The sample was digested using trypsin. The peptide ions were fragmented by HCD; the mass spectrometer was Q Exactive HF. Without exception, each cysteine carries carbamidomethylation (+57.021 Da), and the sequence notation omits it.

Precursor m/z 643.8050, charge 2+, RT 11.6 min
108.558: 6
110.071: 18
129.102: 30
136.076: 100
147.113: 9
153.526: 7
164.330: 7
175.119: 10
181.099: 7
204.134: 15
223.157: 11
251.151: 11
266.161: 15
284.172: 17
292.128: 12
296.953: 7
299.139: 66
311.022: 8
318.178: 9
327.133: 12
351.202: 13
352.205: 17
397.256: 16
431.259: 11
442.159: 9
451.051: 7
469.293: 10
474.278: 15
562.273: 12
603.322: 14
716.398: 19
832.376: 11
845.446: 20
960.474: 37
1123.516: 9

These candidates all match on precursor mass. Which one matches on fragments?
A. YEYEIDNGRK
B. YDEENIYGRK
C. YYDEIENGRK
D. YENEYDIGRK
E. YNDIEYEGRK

Which one? C, YYDEIENGRK. Compare the matched b and y ions: 4 for A, 3 for B, 9 for C, 3 for D and 3 for E.

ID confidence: 99%
Annotated peaks: y(1)-H2O = 129.102, imm Y = 136.076, y(1) = 147.113, a(2) = 299.139, b(2) = 327.133, b(3) = 442.159, y(4) = 474.278, y(9) 2+ = 562.273, y(5) = 603.322, y(6) = 716.398, y(7) = 845.446, y(8) = 960.474